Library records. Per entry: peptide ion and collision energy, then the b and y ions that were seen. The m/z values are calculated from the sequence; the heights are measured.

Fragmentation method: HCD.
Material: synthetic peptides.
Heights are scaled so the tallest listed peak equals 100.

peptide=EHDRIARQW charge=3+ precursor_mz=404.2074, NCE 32
1) [205.097,12] y1
2) [267.109,8] b2
3) [333.156,2] y2
4) [415.243,44] y6^2+
5) [439.733,32] b7^2+
6) [472.757,100] y7^2+
7) [489.257,13] y3
8) [503.762,15] b8^2+
9) [541.286,27] y8^2+
10) [560.294,33] y4
11) [673.378,21] y5

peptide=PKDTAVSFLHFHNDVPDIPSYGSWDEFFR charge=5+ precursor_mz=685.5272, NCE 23
1) [175.119,12] y1
2) [226.155,5] b2
3) [299.653,1] y4^2+
4) [306.671,1] b6^2+
5) [322.187,14] y2
6) [341.182,2] b3
7) [357.166,3] y5^2+
8) [450.206,32] y6^2+
9) [469.256,28] y3
10) [493.722,19] y7^2+
11) [498.921,1] b13^3+
12) [522.233,13] y8^2+
13) [537.263,51] b14^3+
14) [548.793,4] b10^2+
15) [570.286,54] b15^3+
16) [598.298,38] y4
17) [602.637,2] b16^3+
18) [603.764,16] y9^2+
19) [612.335,2] b6
20) [640.979,61] b17^3+
21) [678.674,61] b18^3+
22) [690.857,3] b12^2+
23) [695.807,21] y11^2+
24) [711.025,9] b19^3+
25) [713.325,100] y5
26) [740.036,32] b20^3+
27) [747.878,1] b13^2+
28) [794.390,3] b21^3+
29) [805.392,14] b14^2+
30) [813.397,21] b22^3+
31) [842.408,11] b23^3+
32) [846.436,2] b8
33) [854.926,58] b15^2+
34) [858.389,10] y14^2+
35) [899.405,36] y6
36) [942.777,2] b25^3+
37) [960.966,32] b17^2+
38) [985.791,2] b26^3+
39) [986.437,19] y7
40) [1017.508,64] b18^2+
41) [1043.458,28] y8
42) [1109.550,4] b20^2+
43) [1206.521,3] y9
44) [1293.553,3] y10
45) [1390.606,2] y11

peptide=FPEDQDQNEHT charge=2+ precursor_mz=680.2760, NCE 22
1) [245.128,9] b2
2) [257.124,10] y2
3) [374.171,8] b3
4) [386.167,3] y3
5) [489.198,10] b4
6) [500.210,7] y4
7) [558.215,4] y9^2+
8) [606.742,100] y10^2+
9) [617.257,4] b5
10) [620.747,57] b10^2+
11) [628.269,8] y5
12) [732.284,11] b6
13) [743.295,9] y6
14) [860.342,3] b7
15) [871.354,8] y7
16) [974.385,2] b8
17) [986.381,12] y8
18) [1103.428,12] b9
19) [1115.424,17] y9
20) [1212.476,3] y10

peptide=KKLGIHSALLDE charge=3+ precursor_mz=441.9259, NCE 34
1) [129.102,44] b2^2+
2) [148.060,100] y1
3) [257.197,3] b2
4) [263.087,22] y2
5) [339.227,2] b6^2+
6) [370.281,2] b3
7) [376.171,1] y3
8) [382.742,4] b7^2+
9) [418.261,32] b8^2+
10) [474.803,31] b9^2+
11) [531.345,9] b10^2+
12) [540.387,2] b5
13) [588.859,4] b11^2+
14) [677.446,2] b6
15) [764.478,1] b7
16) [835.515,3] b8
17) [948.599,3] b9

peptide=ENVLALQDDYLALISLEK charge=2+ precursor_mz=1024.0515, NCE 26
1) [147.113,43] y1
2) [244.093,53] b2
3) [276.155,34] y2
4) [343.161,80] b3
5) [476.271,45] y4
6) [527.282,59] b5
7) [589.356,32] y5
8) [1049.624,32] y9
9) [1279.678,100] y11
10) [1407.737,74] y12
11) [1520.821,78] y13
12) [1591.858,71] y14
13) [1704.942,45] y15

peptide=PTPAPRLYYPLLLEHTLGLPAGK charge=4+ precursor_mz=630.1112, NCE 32
1) [147.113,13] y1
2) [199.108,52] b2
3) [204.134,21] y2
4) [275.171,5] y3
5) [372.224,47] y4
6) [447.264,18] y9^2+
7) [486.961,3] y14^3+
8) [511.785,3] y10^2+
9) [542.330,18] y6
10) [568.327,7] y11^2+
11) [624.869,6] y12^2+
12) [655.414,19] y7
13) [691.895,3] b12^2+
14) [717.749,10] y19^3+
15) [729.938,7] y14^2+
16) [741.428,3] y20^3+
17) [756.461,21] y8
18) [773.779,100] y21^3+
19) [807.462,11] y22^3+
20) [811.469,12] y15^2+
21) [893.520,14] y9
22) [896.499,3] b8
23) [1022.563,12] y10
24) [1073.607,3] b19^2+
25) [1135.647,6] y11

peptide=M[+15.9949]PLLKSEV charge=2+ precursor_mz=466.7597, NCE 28
1) [118.086,46] y1
2) [245.095,39] b2
3) [247.129,5] y2
4) [334.161,10] y3
5) [343.699,4] b6^2+
6) [344.716,2] y6^2+
7) [358.180,43] b3
8) [393.242,69] y7^2+
9) [408.220,31] b7^2+
10) [462.256,68] y4
11) [471.264,23] b4
12) [575.340,100] y5
13) [599.359,6] b5
14) [686.391,8] b6
15) [688.424,48] y6
16) [785.477,64] y7
17) [815.433,15] b7

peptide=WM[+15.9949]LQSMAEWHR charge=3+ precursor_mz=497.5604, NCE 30
1) [156.593,3] y2^2+
2) [175.119,51] y1
3) [249.632,11] y3^2+
4) [312.178,43] y2
5) [334.122,14] b2
6) [349.672,4] y5^2+
7) [447.206,4] b3
8) [458.708,3] y7^2+
9) [498.257,100] y3
10) [575.265,8] b4
11) [579.280,11] y9^2+
12) [627.300,50] y4
13) [652.797,25] y10^2+
14) [662.297,12] b5
15) [698.337,81] y5
16) [829.377,16] y6
17) [916.409,40] y7
18) [1044.468,14] y8

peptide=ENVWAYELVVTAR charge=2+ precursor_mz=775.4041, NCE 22
1) [175.119,4] y1
2) [244.093,41] b2
3) [246.156,6] y2
4) [343.161,54] b3
5) [347.204,29] y3
6) [446.272,33] y4
7) [529.241,18] b4
8) [545.341,24] y5
9) [600.278,30] b5
10) [604.327,13] y10^2+
11) [653.861,10] y11^2+
12) [658.425,23] y6
13) [763.341,8] b6
14) [787.467,40] y7
15) [892.384,6] b7
16) [950.531,100] y8
17) [1005.468,9] b8
18) [1021.568,96] y9
19) [1104.536,11] b9
20) [1203.604,6] b10
21) [1207.647,95] y10
22) [1306.715,12] y11

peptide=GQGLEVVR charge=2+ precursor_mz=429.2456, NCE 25
1) [175.119,5] y1
2) [186.087,31] b2
3) [243.109,11] b3
4) [274.187,7] y2
5) [336.706,2] y6^2+
6) [356.193,2] b4
7) [373.256,11] y3
8) [400.735,1] y7^2+
9) [502.298,31] y4
10) [584.304,1] b6
11) [615.382,9] y5
12) [672.404,100] y6